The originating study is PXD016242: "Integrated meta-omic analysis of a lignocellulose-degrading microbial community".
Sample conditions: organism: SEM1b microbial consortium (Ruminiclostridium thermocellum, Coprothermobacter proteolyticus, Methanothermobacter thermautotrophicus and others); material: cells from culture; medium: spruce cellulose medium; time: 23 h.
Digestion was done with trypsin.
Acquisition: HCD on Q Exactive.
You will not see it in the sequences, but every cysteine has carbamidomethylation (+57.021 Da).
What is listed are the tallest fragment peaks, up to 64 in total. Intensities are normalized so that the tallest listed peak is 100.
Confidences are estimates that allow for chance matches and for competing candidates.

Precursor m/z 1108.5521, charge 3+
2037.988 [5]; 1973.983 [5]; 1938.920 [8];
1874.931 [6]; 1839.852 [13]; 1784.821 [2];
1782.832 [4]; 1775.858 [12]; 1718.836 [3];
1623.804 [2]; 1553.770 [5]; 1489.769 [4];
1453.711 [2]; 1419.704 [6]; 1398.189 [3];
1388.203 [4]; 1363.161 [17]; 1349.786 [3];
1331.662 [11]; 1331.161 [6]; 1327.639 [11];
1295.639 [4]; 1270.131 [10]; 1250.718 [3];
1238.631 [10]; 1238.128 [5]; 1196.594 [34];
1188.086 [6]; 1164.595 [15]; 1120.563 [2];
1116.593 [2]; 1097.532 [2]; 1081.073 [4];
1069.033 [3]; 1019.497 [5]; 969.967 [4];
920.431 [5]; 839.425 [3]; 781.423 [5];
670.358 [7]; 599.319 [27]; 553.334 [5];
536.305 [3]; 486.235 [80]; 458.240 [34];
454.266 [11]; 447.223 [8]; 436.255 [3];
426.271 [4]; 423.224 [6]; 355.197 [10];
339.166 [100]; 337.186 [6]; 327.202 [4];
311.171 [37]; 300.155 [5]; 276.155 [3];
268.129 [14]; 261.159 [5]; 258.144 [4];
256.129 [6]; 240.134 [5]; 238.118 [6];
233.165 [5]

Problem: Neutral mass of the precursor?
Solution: That works out to 3322.634 Da: (m/z − 1.00728) × 3.

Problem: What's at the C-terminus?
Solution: Lysine [K].

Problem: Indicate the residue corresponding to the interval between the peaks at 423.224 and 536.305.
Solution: With a residue mass of 113.084, leucine or isoleucine (L/I) matches the gap of 113.081.

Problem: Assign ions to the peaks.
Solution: y(2)+ (276.16), y(3)+ (423.22), y(4)+ (536.31), y(8)+ (1097.53), y(9)+ (1196.59), y(13)+ (1553.77), y(16)+ (1782.83), y(17)+ (1839.85), y(17)++ (920.43), y(18)+ (1938.92), y(18)++ (969.97), y(19)+ (2037.99), y(19)++ (1019.50), y(20)++ (1069.03), y(24)++ (1270.13), y(25)++ (1327.64), y(26)++ (1363.16), y(27)++ (1419.70), b(3)+ (268.13), b(4)+ (339.17), b(5)+ (486.24), b(6)+ (599.32), b(7)+ (670.36), y(2)-H2O+ (258.14), y(13)-CH4SO+ (1489.77), y(16)-CH4SO+ (1718.84), y(17)-CH4SO+ (1775.86), y(18)-CH4SO+ (1874.93), y(19)-CH4SO+ (1973.98), y(23)-NH3++ (1188.09), y(24)-CH4SO++ (1238.13), y(25)-CH4SO++ (1295.64), y(26)-CH4SO++ (1331.16), a(3)+ (240.13), a(4)+ (311.17), a(5)+ (458.24), int FL-CO (233.17), int PGT-H2O (238.12), int PGT (256.13), int FL (261.16), int LAD (300.16), int PGTV (355.20), int FLAD (447.22), int PGTVV (454.27), int PGTVVV (553.33), y(24)-CH4SO++ isotope (1238.63), y(26)-CH4SO++ isotope (1331.66)

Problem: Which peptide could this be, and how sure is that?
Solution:
1. (-17.03)-QVGAFLADFPGTVVVGGGDTANAVREM(+15.99)ELFEK | very high, 99%